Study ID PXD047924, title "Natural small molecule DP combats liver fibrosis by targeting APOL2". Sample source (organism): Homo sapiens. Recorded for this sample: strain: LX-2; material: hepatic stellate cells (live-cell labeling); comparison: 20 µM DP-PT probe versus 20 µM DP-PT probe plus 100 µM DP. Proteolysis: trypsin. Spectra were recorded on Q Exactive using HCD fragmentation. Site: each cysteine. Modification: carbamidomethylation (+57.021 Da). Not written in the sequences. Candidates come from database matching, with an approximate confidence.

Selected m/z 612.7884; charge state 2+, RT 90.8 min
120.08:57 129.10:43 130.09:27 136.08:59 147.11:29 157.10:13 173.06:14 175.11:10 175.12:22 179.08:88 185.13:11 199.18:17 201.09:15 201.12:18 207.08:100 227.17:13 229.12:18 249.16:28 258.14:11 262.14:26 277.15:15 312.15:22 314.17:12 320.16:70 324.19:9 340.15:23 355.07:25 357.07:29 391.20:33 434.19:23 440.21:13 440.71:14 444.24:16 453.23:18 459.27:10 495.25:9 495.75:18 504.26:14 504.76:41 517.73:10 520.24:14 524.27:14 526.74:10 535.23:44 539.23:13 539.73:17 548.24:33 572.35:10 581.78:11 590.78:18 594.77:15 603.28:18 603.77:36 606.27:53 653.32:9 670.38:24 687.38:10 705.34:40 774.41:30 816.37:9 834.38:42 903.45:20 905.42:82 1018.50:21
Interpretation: [+43.0058]-YLAEVATGDDK 90%
Error: -3.9 ppm; Share of listed intensity explained: 54%; From protein: 14-3-3 protein sigma (SFN, P31947); Protein positions: 130-140; Neutral mass: 1223.562 Da; Order taken from the database: G8-D9
Ion assignments: y1 147.11, y2 262.14, y4 434.19, y5 535.23, y6 606.27, y7 705.34, y8 834.38, y9 905.42, y10 1018.50, b1 207.08, b2 320.16, b3 391.20, b4 520.24, y1-H2O 129.10, y1-NH3 130.09, y8-H2O 816.37, a1 179.08, int(GD) 173.06, int(LA) 185.13, int(AE) 201.09, int(EV-CO) 201.12, int(EV) 229.12, int(LAE) 314.17, immonium Y 136.08